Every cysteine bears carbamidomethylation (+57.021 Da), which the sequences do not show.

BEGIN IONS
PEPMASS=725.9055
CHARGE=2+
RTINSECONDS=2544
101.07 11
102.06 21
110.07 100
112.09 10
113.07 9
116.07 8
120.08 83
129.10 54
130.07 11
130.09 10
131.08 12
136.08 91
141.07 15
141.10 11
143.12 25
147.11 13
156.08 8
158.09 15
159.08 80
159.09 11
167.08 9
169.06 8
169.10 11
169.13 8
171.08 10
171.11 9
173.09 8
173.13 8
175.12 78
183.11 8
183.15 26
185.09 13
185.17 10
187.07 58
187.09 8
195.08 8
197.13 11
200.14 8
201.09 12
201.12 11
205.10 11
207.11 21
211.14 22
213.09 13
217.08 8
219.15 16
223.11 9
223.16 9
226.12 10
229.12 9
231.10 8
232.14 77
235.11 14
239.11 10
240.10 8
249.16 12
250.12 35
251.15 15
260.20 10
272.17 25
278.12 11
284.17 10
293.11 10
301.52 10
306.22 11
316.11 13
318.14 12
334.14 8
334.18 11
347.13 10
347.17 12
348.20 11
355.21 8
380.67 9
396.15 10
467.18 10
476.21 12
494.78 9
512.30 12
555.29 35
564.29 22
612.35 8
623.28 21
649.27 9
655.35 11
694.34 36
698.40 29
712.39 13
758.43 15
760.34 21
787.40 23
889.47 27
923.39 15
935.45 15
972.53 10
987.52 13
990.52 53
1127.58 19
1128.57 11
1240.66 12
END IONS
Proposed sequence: LPLHTMFVSHLR
Confidence in the match: 99%
Next best: none
PTMs: none | Elemental formula: C67H107N19O15S | Matched intensity: 30% | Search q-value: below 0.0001 | Protein: Alanine racemase (OGH68_18520, A0ABY6IC14) | Location: 173-184 | Taxon: Streptomyces peucetius | Residues whose order the peaks leave open: L1-P2, F7-V8, S9-L11
Peak annotations: 110.07 immonium H, 120.08 immonium F, 175.12 y1, 990.52 y8, 555.29 y9-H2O 2+, 889.47 y7, 183.15 a2, 211.14 b2, 564.29 y9 2+, 1127.58 y9, 758.43 y6, 158.09 y1-NH3, 1240.66 y10, 512.30 y4, 334.18 internal-FVS, 306.22 b3-H2O, 348.20 internal-PLH, 112.09 immonium R-NH3

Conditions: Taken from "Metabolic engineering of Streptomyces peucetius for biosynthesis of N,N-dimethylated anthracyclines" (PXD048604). In terms of species, the sample is from Streptomyces peucetius subsp. caesius. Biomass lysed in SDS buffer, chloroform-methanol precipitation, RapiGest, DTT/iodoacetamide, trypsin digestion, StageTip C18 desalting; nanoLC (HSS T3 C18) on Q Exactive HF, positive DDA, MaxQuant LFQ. Protease: trypsin. Mass spectrometer: Q Exactive HF. Fragmentation method: HCD.